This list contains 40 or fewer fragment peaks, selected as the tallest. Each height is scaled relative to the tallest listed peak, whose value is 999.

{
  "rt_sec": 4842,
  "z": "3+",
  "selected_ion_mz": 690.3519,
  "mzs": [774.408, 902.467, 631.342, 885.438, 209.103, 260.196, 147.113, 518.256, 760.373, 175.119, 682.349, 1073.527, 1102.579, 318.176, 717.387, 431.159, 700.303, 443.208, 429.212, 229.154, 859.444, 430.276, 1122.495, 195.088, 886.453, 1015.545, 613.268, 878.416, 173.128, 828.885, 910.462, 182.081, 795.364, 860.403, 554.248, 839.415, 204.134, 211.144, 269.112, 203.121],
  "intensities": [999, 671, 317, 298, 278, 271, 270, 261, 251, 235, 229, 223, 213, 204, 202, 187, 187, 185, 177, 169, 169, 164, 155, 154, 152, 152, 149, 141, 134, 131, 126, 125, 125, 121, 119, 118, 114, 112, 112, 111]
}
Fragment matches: 175.119: y1 | 209.103: b2 | 430.276: y4 | 717.387: y7 | 774.408: y8 | 885.438: y9-NH3 | 902.467: y9 | 1015.545: y10 | 1102.579: y11
Possible sequences: {"HALKEEMQSLQGGTEAIAR": "99%"}
Theoretical neutral mass: 2068.0371 Da | Precursor error: -1.6 ppm | Bonds covered: 8 of 18 | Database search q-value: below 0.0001 | From protein: Junction-mediating and -regulatory protein (Jmy, Q9QXM1) | Position in protein: 495-513 | Observed mass: 2068.034 Da | Residues whose order the peaks leave open: H1-A2, L3-Q8, G13-E15, A16-A18

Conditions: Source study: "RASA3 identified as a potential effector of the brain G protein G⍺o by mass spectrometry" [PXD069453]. Sampled organism(s): Mus musculus. Whole brain lysate pretreated with GDP or GTPγS; anti-Gαo or control IgG crosslinked-bead IP; short SDS-PAGE gel plug, in-gel trypsin digestion; nanoACQUITY UPLC C18, Q Exactive Plus DDA HCD. Sample details: material: whole brain lysate immunoprecipitate; treatment: control IgG IP; extract: gel plug in-gel tryptic digest. The protein sample was treated with trypsin for digestion. Acquisition instrument: Q Exactive Plus.